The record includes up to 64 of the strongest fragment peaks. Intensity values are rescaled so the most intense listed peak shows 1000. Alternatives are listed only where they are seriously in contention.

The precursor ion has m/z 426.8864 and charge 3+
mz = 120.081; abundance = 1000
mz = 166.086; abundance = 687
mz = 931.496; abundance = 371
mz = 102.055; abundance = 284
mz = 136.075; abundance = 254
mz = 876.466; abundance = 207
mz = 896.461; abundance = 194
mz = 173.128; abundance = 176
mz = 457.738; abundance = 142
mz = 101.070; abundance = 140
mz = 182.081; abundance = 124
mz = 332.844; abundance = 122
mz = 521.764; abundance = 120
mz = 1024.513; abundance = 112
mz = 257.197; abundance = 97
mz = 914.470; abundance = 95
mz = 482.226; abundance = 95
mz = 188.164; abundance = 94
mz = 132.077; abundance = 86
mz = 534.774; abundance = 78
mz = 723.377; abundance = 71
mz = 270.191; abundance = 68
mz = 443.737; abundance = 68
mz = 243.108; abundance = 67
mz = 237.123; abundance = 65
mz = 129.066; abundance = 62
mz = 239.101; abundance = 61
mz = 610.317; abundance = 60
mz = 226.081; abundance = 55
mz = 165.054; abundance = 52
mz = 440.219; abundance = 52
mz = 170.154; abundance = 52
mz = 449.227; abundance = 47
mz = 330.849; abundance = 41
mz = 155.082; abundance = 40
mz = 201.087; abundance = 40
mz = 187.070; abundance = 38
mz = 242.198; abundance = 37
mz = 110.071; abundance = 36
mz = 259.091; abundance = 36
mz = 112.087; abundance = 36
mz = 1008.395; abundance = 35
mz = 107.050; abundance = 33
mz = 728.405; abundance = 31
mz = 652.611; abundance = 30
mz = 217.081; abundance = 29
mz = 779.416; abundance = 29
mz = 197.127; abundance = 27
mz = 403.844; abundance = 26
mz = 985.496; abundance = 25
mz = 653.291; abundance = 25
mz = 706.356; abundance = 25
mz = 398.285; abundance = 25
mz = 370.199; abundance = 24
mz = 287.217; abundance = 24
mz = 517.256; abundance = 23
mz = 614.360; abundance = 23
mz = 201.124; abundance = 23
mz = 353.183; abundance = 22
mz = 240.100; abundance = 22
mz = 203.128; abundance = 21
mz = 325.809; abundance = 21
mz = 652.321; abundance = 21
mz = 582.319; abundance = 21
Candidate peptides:
1. RIKSENGEQAF, 99%
Molecular formula: C54H87N17O19
Precursor error: +0.7 ppm
Bond coverage: 7 of 10
Protein: UBX domain-containing protein 11 (UBXN11, Q5T124)
Species: Homo sapiens
Residues the ladder does not order: R1-I2, S4-E5, G7-E8
Fragment ions: 101.07 [Q immonium], 102.06 [E immonium], 112.09 [R-NH3 immonium], 120.08 [F immonium], 166.09 [y1+], 187.07 [GE internal], 217.08 [SE internal], 237.12 [y2+], 242.20 [a2+], 270.19 [b2+], 398.29 [b3+], 449.23 [b8-NH3++], 457.74 [b8++], 521.76 [b9++], 614.36 [b5+], 728.41 [b6+], 896.46 [b8-H2O+], 914.47 [b8+], 1024.51 [b9-H2O+]

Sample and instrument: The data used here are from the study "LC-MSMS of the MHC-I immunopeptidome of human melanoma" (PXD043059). This sample is of Homo sapiens origin. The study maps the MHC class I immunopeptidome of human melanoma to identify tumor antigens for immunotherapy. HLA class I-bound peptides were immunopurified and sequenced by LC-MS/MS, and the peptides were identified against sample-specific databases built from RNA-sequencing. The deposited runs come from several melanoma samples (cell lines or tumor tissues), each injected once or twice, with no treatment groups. No protease step here; the peptides were measured undigested. Spectra were acquired on orbitrap.